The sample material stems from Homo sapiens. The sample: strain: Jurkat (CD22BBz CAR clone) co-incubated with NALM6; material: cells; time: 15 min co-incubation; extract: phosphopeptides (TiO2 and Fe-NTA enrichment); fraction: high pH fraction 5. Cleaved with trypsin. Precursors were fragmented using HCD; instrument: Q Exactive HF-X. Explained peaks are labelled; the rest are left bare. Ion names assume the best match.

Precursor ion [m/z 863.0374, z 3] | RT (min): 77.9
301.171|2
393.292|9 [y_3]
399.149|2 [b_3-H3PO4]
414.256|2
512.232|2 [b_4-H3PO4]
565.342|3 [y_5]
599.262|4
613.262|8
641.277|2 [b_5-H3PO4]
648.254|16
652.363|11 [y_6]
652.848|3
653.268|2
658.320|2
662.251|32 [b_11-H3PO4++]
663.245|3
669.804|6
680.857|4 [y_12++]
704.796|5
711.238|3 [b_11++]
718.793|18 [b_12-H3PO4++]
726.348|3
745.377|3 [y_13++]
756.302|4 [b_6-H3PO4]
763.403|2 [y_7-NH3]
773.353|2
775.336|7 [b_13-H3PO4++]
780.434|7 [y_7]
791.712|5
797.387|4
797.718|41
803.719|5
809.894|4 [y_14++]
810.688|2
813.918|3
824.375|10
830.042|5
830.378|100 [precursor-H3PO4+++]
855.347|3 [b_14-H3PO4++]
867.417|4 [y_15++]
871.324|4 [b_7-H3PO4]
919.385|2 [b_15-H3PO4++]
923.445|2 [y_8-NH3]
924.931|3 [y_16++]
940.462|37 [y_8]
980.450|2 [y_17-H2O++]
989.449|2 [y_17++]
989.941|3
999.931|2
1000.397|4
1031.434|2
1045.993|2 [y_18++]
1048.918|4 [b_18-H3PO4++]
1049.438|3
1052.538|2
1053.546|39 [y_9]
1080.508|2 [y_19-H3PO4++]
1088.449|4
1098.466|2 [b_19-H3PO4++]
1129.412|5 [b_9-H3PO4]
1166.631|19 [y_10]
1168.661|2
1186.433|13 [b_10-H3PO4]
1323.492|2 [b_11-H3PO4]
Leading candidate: S(ph)R(+6)S(ph)IEDDEEGHLIC(cam)QSGDVLR(+6)
Est. probability: 0.99
Next best: none in contention
Theoretical neutral mass: 2586.0861 Da; Precursor error: +1.6 ppm; Cleavages seen: 14 of 20; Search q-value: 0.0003; Taxon: Homo sapiens; Stretches of unproven order: S1-S3, G10-H11, G17-D18, V19-R21